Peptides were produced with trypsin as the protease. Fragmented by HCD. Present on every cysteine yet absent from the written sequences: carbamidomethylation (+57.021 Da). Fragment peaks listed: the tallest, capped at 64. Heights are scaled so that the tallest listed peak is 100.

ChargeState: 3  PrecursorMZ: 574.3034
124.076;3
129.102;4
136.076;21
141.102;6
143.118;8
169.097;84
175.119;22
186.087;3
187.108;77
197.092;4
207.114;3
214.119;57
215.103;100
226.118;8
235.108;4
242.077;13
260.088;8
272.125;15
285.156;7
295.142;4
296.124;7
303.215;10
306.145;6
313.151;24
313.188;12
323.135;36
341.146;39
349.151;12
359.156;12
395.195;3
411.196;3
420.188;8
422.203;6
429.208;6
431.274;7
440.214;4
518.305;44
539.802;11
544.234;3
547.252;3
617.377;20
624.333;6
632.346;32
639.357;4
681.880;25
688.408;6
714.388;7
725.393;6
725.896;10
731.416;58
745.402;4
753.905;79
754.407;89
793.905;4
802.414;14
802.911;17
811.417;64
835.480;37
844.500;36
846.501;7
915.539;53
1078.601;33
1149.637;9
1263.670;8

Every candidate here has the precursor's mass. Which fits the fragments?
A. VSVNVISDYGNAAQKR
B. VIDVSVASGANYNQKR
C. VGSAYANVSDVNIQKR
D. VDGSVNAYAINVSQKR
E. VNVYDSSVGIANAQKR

Candidate D. Compare the matched b and y ions: 5 for A, 4 for B, 4 for C, 20 for D and 7 for E.

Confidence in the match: almost certain
Identified fragments:
215.103	b(2)
754.407	y(14)^2+ isotope
753.905	y(14)^2+
187.108	a(2)
811.417	y(15)^2+
731.416	y(6)
214.119	int(VN)
915.539	y(8)
518.305	y(4)
341.146	b(4)-18
844.500	y(7)
1078.601	y(9)
632.346	y(11)^2+
681.880	y(12)^2+
175.119	y(1)
136.076	Y immonium
617.377	y(5)
802.911	y(15)-17^2+
272.125	b(3)
802.414	y(15)-18^2+
242.077	int(DGS-18)
349.151	int(NAY)
359.156	b(4)
539.802	y(9)^2+
303.215	y(2)
725.896	y(13)^2+ isotope
1149.637	y(10)
1263.670	y(11)
260.088	int(DGS)
420.188	int(NAYA)
285.156	int(VNA)
714.388	y(6)-17
431.274	y(3)
725.393	y(13)^2+
429.208	int(NVSQ)
306.145	int(AYA)
235.108	int(AY)
197.092	b(2)-18
440.214	b(5)-18
186.087	int(NA)
207.114	int(AY-28)